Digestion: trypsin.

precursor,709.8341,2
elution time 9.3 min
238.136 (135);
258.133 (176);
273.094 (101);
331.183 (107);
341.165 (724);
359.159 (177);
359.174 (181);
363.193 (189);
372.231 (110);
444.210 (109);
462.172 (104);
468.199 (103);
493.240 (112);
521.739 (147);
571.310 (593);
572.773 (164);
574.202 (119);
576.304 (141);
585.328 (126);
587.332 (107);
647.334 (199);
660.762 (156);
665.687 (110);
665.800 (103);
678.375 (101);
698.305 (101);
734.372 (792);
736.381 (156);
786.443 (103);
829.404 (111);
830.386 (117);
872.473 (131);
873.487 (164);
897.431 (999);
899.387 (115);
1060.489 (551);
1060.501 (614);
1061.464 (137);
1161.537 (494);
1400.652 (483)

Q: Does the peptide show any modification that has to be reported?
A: Nope.

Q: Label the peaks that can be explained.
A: 363.193 y3 +SEK, 576.304 y5 +VN, 647.334 y6 +A, 734.372 y7 +S, 897.431 y8 +Y, 1060.489 y9 +Y, 1161.537 y10 +T, 359.174 b3 +AWT, 521.739 y9-H2O^2, 572.773 y10-NH3^2, 665.800 y11-NH3^2, 341.165 b3-H2O

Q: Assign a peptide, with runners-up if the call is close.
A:
1) AWTYYSAVNSEK (prob. 99%)

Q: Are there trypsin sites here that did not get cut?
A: Zero missed sites.